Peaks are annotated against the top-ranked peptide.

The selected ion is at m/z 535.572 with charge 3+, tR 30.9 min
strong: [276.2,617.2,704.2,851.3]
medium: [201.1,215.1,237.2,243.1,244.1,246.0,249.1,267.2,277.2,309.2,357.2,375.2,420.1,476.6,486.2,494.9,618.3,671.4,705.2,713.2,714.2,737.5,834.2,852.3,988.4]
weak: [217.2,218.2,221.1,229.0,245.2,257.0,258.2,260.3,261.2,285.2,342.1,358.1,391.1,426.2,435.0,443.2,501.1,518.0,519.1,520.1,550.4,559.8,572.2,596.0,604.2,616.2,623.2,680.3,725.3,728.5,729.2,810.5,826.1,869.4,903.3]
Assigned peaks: 229.0: b2-NH3; 246.0: b2; 276.2: y2; 309.2: y5 2+ or b5 2+; 375.2: b3; 391.1: y3; 426.2: y7 2+; 494.9: y8 2+ or b8 2+; 550.4: y9-H2O 2+; 617.2: b5 or y5; 671.4: y11-H2O 2+; 680.3: y11 2+; 704.2: y6; 705.2: y6 M+1; 737.5: y12 2+; 851.3: y7; 852.3: y7 M+1; 988.4: y8 or b8
Top candidate: MNELEHFSPEDTR (99%)
Calculated mass: 1603.6937 Da
Intensity explained: 48%
Cleavages seen: 7 of 12
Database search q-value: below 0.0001
Source protein: Uncharacterized protein YmaG (ymaG, O31793)
Taxon: Bacillus subtilis
Measured neutral mass: 1603.694 Da
Residues whose order the peaks leave open: L4-H6, S8-E10, T12-R13

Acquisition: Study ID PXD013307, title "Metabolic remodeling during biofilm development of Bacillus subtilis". Taxon: Bacillus subtilis subsp. subtilis NCIB 3610 = ATCC 6051 = DSM 10. Sample conditions: strain: NCIB 3610; material: pellicle biofilm cells; time: 32 h. Protein cleavage by trypsin. The spectra were recorded with HCD fragmentation. Fragment tolerance: 0.5 m/z.